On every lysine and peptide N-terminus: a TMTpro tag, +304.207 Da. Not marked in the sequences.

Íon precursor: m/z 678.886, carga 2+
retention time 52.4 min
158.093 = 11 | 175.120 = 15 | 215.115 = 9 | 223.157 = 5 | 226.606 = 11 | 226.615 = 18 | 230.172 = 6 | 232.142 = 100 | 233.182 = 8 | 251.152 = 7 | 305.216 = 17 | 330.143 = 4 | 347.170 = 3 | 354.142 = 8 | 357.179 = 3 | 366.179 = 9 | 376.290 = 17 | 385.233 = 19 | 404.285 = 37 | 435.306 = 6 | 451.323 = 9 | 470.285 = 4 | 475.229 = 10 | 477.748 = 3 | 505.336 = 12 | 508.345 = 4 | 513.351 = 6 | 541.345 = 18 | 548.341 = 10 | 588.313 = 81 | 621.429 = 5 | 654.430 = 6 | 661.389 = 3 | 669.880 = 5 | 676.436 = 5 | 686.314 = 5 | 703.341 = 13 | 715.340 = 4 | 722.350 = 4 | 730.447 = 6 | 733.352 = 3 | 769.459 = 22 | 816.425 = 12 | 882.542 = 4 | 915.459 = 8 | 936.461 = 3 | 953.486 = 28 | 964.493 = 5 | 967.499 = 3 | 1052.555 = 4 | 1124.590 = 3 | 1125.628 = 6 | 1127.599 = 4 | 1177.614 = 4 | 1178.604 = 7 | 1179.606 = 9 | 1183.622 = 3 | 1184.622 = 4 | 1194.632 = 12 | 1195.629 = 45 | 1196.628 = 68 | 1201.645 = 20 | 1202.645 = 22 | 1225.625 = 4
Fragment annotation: 158.093 y1-NH3, 175.120 y1, 215.115 y2-NH3, 223.157 internal HI-CO, 232.142 y2, 251.152 internal HI, 305.216 intact tag, 330.143 y3-NH3, 347.170 y3, 357.179 internal DIGA, 366.179 internal HID, 376.290 a1, 404.285 b1, 470.285 b6²⁺, 475.229 y5, 513.351 a2, 541.345 b2, 588.313 y6, 654.430 b3, 669.880 p-H2O²⁺, 686.314 y7-NH3, 703.341 y7, 769.459 b4, 816.425 y8, 882.542 b5, 936.461 y9-NH3, 953.486 y9, 1125.628 b8
Hits:
1. VHIDIGADGR (99%)
Modifications: only the fixed ones | Monoisotopic mass: 1355.7482 Da | Backbone bonds with an ion: 9 of 9 | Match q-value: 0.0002 | Observed mass: 1355.757 Da | Order not fixed by the main ion series: none

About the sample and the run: The specimen is from Mus musculus. The study examines how protein solubility changes in mouse neocortex during aging, profiling the insoluble proteome (insolubilome) as a readout of proteostasis. Neocortex tissue fractions from mice of different ages were labelled with 18-plex TMT, pooled and fractionated, so every run contains all conditions. Sample details: run type: fraction series; material: neocortex; fraction: basic pH fraction 64. The digestion used trypsin. Data were collected with HCD fragmentation on Orbitrap Exploris 480.